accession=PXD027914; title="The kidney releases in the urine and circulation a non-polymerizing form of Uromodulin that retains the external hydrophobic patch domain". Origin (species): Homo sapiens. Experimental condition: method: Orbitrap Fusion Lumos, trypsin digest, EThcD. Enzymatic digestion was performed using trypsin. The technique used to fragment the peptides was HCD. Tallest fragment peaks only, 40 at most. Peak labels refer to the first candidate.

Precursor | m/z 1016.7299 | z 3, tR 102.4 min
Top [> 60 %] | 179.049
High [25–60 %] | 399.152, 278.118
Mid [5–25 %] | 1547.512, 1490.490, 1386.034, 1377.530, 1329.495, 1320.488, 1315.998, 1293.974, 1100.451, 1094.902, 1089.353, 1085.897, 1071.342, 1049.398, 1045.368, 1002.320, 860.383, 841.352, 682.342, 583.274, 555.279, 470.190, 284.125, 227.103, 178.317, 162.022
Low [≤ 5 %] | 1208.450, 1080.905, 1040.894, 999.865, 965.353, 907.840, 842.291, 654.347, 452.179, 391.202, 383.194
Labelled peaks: y1 = 179.049, y2 = 278.118, int(PEGD) = 399.152, y8 = 860.383, b20++ = 1094.902, int(PEGDA) = 470.190, b9 = 1089.353, int(PEGDAL) = 583.274, b25++ = 1329.495, b8 = 1002.320, b20-H2O++ = 1085.897, b26++ = 1386.034, b24++ = 1293.974, b9-H2O = 1071.342, b14 = 1547.512, b13 = 1490.490, int(PE) = 227.103, b25-H2O++ = 1320.488, int(PEG) = 284.125, b19++ = 1045.368, b18++ = 965.353, b7 = 842.291, y3 = 391.202, b17++ = 907.840, int(PGLD) = 383.194
Top candidate: GDGWHC[Carbamidomethyl]EC[Carbamidomethyl]SPGSC[Carbamidomethyl]GPGLDC[Carbamidomethyl]VPEGDALVC[Carbamidomethyl], 0.90
Modifications: carbamidomethylation on C6, carbamidomethylation on C8, carbamidomethylation on C13, carbamidomethylation on C19 and carbamidomethylation on C28; Monoisotopic mass: 3047.1612 Da; Mass error: +2.2 ppm; Explained intensity: 80%; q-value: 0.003; Observed mass: 3047.168 Da; Termini: one end was not made by the enzyme; Order not fixed by the main ion series: G1-E7, P10-C13, P15-L17, P21-D24